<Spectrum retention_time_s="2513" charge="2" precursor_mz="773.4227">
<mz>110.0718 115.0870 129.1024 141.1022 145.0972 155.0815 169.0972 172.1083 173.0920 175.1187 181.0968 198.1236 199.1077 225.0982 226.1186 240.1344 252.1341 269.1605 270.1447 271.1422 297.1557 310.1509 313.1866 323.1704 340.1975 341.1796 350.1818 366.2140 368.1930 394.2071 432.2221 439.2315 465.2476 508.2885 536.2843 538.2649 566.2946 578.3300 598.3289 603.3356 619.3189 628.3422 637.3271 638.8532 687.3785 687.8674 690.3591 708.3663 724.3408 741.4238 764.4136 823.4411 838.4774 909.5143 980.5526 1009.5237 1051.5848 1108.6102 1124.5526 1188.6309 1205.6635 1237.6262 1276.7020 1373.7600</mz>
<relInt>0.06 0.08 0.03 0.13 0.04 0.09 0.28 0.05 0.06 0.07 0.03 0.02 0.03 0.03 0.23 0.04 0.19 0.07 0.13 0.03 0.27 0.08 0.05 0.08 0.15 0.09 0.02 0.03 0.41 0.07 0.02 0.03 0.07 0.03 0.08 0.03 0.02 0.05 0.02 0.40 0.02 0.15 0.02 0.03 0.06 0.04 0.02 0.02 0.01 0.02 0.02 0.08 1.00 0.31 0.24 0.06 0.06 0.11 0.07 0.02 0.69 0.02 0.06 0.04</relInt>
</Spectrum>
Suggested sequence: ATPAPGAAAPLPVQER
Confidence in the match: 0.99
Alternatives: n/a
Formula: C68H112N20O21
Precursor mass error: -0.2 ppm
Explained intensity: 83%
Bond coverage: 12 of 15
Protein's organism: Myxococcus xanthus
Neutral mass: 1544.831 Da
Stretches of unproven order: A1-T2, P12-V13, Q14-E15
Interpreted peaks: 141.10: internal-PA-CO; 145.10: a2; 155.08: b2-H2O; 169.10: internal-PA; 173.09: b2; 175.12: y1; 181.10: internal-TP-H2O; 199.11: internal-TP; 226.12: internal-APG; 240.13: internal-AAP; 252.13: b3-H2O; 270.14: b3; 271.14: internal-GAAA; 297.16: internal-APGA; 313.19: a4; 323.17: b4-H2O; 341.18: b4; 368.19: internal-PGAAA; 394.21: internal-PAPGA; 432.22: y3; 465.25: internal-PAPGAA; 566.29: b7; 603.34: y12^2; 619.32: b8-H2O; 628.34: y5; 637.33: b8; 638.85: y13^2; 687.38: y14^2; 690.36: b9-H2O; 708.37: b9; 741.42: y6; 764.41: p-H2O^2; 838.48: y7; 909.51: y8; 980.55: y9; 1051.58: y10; 1108.61: y11; 1188.63: y12-NH3; 1205.66: y12; 1276.70: y13; 1373.76: y14

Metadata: The sample was obtained from Myxococcus xanthus DK 1622. The peptides result from digestion with trypsin. Which instrument? Q Exactive.